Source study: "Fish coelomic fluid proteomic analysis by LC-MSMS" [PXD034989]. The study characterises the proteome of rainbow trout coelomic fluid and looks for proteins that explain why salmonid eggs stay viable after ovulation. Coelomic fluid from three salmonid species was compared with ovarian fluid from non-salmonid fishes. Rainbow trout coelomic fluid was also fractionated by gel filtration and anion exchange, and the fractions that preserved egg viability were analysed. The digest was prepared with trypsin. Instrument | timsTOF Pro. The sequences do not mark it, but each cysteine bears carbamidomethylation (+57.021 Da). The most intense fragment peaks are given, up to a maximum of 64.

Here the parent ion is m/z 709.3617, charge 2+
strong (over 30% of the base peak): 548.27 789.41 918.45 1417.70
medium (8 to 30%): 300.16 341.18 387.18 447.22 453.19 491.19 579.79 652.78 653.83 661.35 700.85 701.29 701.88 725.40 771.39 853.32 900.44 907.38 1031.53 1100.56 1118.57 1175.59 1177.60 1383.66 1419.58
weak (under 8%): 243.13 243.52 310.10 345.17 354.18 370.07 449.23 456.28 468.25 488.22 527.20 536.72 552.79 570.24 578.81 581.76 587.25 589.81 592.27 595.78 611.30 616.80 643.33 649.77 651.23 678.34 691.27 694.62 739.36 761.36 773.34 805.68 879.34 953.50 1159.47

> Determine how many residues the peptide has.
13 residues long.

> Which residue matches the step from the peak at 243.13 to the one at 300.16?
The gap is 57.03, which matches glycine (G), residue mass 57.02.

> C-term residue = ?
Residue: lysine (K).

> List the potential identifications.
{"LEGSIEQITDQGK": "99%"}

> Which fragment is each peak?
{"y8": 918.45, "y5": 548.27, "y7": 789.41, "prec-17(2+)": 700.85, "y6": 661.35, "y11": 1175.59, "y9": 1031.53, "y4": 447.22, "y7-18": 771.39, "y10": 1118.57, "y11-17(2+)": 579.79, "y10-18": 1100.56, "y8-18": 900.44, "b3": 300.16, "b4": 387.18, "y6-18": 643.33, "b7-18": 739.36, "b6-18": 611.30, "b9-18": 953.50, "b2": 243.13}

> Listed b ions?
b2, b3 and b4.

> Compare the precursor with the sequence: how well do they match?
The error is -0.6 ppm relative to the theoretical m/z of 709.3621.

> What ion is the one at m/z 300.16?
mz=300.16; ion=b3; description=the first 3 residues (LEG), charge 1+